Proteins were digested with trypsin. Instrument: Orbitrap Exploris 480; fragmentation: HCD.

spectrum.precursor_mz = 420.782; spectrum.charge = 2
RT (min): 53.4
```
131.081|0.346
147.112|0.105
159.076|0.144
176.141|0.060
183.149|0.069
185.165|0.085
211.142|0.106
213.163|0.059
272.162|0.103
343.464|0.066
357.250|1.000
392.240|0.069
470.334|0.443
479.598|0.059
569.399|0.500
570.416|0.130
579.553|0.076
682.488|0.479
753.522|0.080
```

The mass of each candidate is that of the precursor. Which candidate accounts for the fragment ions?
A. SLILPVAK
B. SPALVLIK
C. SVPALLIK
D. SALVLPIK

The answer is SALVLPIK, option D. Matched fragment ions of the b and y series: 2 for A, 2 for B, 2 for C and 8 for D.

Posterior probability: 99%
Explained peaks:
- y1 +K, 147.112
- y3 +PI, 357.250
- y4 +L, 470.334
- y5 +V, 569.399
- y6 +L, 682.488
- y7 +A, 753.522
- b2 +SA, 159.076
- b3 +L, 272.162
- a2, 131.081
- int LP-CO, 183.149
- int LP, 211.142